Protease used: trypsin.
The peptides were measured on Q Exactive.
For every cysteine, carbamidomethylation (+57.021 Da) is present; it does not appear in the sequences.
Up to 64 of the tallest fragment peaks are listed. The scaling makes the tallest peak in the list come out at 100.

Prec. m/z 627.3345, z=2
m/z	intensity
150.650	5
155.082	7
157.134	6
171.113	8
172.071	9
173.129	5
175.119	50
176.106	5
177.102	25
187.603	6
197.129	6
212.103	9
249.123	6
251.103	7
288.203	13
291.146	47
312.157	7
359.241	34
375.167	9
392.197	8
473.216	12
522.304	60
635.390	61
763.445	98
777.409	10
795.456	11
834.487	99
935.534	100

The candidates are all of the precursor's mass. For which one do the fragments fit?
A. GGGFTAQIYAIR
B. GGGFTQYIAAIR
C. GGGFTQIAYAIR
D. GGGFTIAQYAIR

A, peptide GGGFTAQIYAIR. How many b and y ions does each candidate match? 9 for A, 6 for B, 7 for C and 7 for D.

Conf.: 0.99
Peak labels: 935.534 y8; 834.487 y7; 763.445 y6; 635.390 y5; 522.304 y4; 175.119 y1; 359.241 y3; 288.203 y2; 473.216 b6-18; 172.071 b3; 249.123 int(FT)